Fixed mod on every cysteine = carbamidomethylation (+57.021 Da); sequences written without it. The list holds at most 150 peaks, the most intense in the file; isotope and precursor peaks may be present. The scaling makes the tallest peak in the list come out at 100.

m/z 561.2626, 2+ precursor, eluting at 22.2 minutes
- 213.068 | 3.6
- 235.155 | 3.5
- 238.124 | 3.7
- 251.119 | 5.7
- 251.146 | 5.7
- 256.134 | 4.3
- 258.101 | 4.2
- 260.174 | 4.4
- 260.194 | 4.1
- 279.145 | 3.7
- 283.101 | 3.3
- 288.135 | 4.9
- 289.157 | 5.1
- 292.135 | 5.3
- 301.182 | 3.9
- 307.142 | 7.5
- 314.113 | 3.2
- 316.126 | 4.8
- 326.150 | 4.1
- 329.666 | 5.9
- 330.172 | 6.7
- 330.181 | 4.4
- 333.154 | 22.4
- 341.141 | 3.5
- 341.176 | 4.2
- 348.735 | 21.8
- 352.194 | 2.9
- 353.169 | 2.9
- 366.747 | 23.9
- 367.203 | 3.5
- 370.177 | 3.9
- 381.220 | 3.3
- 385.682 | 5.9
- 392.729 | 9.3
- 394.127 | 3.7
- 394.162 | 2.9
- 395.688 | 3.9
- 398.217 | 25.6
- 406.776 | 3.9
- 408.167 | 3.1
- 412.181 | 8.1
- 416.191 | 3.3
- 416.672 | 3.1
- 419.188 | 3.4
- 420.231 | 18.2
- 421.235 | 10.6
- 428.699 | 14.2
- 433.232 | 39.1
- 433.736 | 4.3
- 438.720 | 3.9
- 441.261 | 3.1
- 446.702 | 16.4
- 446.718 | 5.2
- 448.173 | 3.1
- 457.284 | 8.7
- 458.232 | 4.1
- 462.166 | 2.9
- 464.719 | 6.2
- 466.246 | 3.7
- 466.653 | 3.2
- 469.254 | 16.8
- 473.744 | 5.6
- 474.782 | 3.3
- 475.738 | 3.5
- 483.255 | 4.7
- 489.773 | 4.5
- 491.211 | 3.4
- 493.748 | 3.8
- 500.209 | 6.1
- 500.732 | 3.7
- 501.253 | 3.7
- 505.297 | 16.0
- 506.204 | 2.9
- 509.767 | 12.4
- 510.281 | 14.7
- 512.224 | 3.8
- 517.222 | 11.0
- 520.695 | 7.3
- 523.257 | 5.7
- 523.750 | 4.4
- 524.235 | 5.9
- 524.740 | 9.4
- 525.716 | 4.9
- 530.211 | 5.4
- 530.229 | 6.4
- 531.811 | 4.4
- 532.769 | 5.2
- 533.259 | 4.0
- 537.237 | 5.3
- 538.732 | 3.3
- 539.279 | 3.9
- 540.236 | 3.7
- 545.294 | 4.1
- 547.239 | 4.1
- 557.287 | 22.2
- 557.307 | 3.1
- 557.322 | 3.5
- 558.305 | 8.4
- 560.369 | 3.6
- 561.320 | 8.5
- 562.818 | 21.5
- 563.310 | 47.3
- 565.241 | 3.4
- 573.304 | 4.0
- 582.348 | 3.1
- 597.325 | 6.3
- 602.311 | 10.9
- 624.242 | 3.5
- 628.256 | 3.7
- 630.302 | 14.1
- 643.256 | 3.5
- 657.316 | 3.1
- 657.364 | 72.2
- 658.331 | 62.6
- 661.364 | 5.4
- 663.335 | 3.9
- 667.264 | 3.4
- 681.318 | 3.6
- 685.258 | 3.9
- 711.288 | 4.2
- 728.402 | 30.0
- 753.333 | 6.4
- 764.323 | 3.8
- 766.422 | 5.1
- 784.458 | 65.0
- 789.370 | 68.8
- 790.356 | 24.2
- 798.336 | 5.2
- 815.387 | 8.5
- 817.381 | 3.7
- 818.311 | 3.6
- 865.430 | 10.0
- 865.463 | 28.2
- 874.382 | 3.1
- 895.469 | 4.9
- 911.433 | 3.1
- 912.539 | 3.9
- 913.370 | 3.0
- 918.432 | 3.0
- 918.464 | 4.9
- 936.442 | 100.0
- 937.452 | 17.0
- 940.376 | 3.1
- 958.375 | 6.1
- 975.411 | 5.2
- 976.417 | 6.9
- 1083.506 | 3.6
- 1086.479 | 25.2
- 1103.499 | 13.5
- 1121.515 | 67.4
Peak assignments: 307.142 (y2), 420.231 (y3), 557.287 (y4), 279.145 (y4++), 658.331 (y5), 329.666 (y5++), 789.370 (y6), 936.442 (y7), 333.154 (b3), 565.241 (b5), 815.387 (b7), 975.411 (b8), 918.432 (y7-H2O), 523.750 (y8-H2O++), 524.235 (y8-NH3++), 316.126 (b3-NH3), 547.239 (b5-H2O), 958.375 (b8-NH3), 1121.515 (p), 352.194 (internal THL), 512.224 (internal THLC), 517.222 (internal FMTH), 421.235 (y3 isotope), 937.452 (y7 isotope)
Candidate: GQFMTHLCK 0.99
PTMs: only the fixed ones | Precursor mass error: -4.6 ppm | From protein: Proline iminopeptidase (CCNA_00357, A0A0H3C4C7) | Location: 333-341 | Organism: Caulobacter vibrioides | Neutral mass: 1120.511 Da | Order not fixed by the main ion series: G1-Q2

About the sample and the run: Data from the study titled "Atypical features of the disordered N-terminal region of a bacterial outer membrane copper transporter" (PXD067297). Sample source (organism): Caulobacter vibrioides NA1000. Sample details: strain: NA1000; medium: PYE. The peptides come from proteins digested with trypsin. Instrument | timsTOF Pro.